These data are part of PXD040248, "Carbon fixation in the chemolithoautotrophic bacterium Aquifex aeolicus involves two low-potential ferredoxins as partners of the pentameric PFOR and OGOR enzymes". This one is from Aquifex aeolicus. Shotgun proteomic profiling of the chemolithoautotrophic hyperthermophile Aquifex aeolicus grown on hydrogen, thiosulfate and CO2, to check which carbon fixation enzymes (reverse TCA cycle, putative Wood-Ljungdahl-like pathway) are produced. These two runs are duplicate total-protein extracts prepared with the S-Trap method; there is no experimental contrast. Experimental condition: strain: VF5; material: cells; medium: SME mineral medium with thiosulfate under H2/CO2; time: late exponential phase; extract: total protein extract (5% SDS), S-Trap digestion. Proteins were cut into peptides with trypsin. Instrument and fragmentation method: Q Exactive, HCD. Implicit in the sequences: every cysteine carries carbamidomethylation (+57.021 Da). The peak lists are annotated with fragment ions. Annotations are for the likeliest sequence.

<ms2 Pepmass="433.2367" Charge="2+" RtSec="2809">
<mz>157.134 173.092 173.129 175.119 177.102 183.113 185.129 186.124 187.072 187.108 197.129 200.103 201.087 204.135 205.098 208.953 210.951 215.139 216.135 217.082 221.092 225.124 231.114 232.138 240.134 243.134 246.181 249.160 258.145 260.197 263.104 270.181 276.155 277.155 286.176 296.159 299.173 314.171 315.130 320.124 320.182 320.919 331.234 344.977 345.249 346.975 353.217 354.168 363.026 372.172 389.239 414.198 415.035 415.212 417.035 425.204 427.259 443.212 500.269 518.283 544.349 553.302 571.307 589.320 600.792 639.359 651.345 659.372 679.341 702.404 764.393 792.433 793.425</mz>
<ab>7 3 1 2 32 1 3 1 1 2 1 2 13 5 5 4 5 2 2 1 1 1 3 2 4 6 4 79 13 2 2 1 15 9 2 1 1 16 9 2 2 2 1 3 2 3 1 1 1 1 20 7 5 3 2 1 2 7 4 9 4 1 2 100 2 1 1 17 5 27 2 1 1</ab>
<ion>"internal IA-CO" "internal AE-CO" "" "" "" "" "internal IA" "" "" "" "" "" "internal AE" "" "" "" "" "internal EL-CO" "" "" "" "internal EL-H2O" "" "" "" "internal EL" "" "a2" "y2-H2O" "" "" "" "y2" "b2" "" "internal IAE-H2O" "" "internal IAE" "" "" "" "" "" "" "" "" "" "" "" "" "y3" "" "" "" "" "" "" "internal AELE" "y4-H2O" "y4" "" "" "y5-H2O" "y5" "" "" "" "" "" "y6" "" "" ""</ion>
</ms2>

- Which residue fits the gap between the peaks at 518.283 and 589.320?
  The spacing of 71.037 matches alanine (A), whose residue mass is 71.037.

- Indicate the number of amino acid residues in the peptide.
  Its length is 7 residues.

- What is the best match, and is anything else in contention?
  YIAELEK (0.99)

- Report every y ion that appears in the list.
  y2, y3, y4, y5 and y6.

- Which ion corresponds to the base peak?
  The annotation at m/z 589.320 is y5, which stands for the last 5 residues (AELEK), charge 1+.

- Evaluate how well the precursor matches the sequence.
  Since the calculated m/z is 433.2369, the error works out to -0.5 ppm.